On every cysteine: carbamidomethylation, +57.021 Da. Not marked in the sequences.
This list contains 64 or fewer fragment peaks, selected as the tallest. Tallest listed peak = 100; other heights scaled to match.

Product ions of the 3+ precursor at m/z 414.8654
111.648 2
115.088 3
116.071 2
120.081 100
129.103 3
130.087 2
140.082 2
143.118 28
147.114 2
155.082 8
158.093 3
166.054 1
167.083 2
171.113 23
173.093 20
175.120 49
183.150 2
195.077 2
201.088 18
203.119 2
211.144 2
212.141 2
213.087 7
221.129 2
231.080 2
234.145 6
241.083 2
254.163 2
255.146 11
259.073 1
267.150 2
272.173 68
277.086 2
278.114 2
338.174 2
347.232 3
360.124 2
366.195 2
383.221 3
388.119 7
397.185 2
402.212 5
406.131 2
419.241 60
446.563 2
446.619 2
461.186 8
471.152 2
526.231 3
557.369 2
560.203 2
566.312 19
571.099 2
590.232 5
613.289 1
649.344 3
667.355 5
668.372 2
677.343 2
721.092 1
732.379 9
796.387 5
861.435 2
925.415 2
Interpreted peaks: 175.120 y1 +R; 272.173 y2 +P; 419.241 y3 +F; 566.312 y4 +F; 667.355 y5 +T; 171.113 b2 +VA; 158.093 y1-NH3; 254.163 y2-H2O; 255.146 y2-NH3; 402.212 y3-NH3; 649.344 y5-H2O; 796.387 y6-H2O; 613.289 b6-CH4SO; 143.118 a2; 173.093 int. AE-CO; 201.088 int. AE; 277.086 int. EM[Oxidation]; 388.119 int. EEM[Oxidation]-H2O; 406.131 int. EEM[Oxidation]; 120.081 imm. F
Top candidate: VAEEM[Oxidation]TFFPR (99%)
PTMs: oxidation on M5; Molecular formula: C56H83N13O17S; Calculated mass: 1241.5751 Da; Matched intensity: 78%; Cleavages seen: 6 of 9; Protein: Torsin-1B (TOR1B, O14657); Neutral mass: 1241.574 Da

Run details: In terms of species, the sample is from Homo sapiens. The protein sample was treated with trypsin for digestion. For these spectra the fragmentation method was HCD.